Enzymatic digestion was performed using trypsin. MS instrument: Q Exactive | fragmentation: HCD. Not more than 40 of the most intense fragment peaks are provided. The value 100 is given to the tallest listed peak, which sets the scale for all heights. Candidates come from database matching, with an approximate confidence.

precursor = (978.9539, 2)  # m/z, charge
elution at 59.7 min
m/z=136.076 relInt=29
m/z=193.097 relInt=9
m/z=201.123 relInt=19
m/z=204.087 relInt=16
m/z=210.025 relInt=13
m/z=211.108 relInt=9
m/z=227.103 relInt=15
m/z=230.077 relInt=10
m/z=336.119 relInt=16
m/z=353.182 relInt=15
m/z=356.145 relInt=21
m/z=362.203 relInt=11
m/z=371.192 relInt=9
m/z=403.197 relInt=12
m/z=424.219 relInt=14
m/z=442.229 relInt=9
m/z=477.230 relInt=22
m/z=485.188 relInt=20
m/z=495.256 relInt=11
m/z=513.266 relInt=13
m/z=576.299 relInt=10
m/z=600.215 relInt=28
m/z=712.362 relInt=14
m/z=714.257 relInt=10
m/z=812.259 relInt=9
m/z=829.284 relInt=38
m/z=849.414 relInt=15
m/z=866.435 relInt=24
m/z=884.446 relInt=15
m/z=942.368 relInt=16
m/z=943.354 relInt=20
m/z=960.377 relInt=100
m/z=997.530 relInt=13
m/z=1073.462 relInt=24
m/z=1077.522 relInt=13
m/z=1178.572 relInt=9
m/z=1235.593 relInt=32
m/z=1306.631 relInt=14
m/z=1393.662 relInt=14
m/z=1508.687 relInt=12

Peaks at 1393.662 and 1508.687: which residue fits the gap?
Between the peaks lies a gap of 115.025, matching aspartate (D), for which the residue mass is 115.027.

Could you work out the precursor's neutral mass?
Neutral mass: 1955.893 Da; formula: (m/z − 1.00728) × 2.

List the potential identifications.
EVGYDSAGTVEC[+57.0215]LVDSQK
Probability correct: 90%

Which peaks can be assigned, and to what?
y3 = 362.203; y4 = 477.230; y5 = 576.299; y7 = 849.414; y9 = 1077.522; y10 = 1178.572; y11 = 1235.593; y12 = 1306.631; y13 = 1393.662; y14 = 1508.687; b2-H2O = 211.108; a2 = 201.123; internal GYD = 336.119; imm. Y = 136.076

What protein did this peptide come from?
propionyl-CoA carboxylase (PLOB_00015632, A0ABN8R784), residues 313 to 330.

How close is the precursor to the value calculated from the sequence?
The computed m/z is 978.9464; the error is therefore +7.7 ppm.

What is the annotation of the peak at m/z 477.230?
That peak, m/z 477.230, is y4: the last 4 residues (DSQK), charge 1+.